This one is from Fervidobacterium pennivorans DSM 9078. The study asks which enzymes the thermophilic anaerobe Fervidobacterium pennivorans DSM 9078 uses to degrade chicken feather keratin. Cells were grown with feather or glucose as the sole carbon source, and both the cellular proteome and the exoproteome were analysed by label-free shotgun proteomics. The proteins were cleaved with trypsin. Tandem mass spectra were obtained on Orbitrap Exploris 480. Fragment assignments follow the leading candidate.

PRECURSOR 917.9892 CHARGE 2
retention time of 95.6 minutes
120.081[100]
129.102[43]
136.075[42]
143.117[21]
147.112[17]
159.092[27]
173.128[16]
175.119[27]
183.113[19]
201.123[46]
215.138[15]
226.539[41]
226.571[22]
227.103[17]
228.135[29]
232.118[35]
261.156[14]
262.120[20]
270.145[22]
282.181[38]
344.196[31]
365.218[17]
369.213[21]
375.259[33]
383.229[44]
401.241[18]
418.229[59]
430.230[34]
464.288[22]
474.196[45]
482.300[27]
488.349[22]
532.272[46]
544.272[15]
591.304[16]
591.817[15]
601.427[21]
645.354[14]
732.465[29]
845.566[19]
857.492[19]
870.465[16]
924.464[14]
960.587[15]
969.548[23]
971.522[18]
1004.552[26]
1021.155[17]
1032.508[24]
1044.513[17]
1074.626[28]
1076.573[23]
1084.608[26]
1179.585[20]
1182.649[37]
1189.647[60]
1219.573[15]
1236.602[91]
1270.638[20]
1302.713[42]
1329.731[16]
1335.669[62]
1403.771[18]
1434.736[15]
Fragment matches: 147.112 y1 +K | 418.229 y4 +PSS | 532.272 y5 +N | 645.354 y6 +I | 1032.508 y9 +NWS | 1179.585 y10 +F | 1236.602 y11 +G | 1335.669 y12 +V | 1434.736 y13 +V | 201.123 b2 +LS | 401.241 b4 +VT | 129.102 y1-H2O | 1219.573 y11-NH3 | 183.113 b2-H2O | 282.181 b3-H2O | 383.229 b4-H2O | 482.300 b5-H2O | 173.128 a2 | 120.081 imm. F | 159.092 imm. W
Peptide candidates: {"LSVTVVGFNWSINPSSK": 0.99}
Modifications: none
Molecular formula: C84H131N21O25
Bond coverage: 10 of 16
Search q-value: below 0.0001
Protein match: ABC-type dipeptide transport system, periplasmic component (Ferpe_0761, H9UBI5)
Protein positions: 335-351
Specificity: one end was not made by the enzyme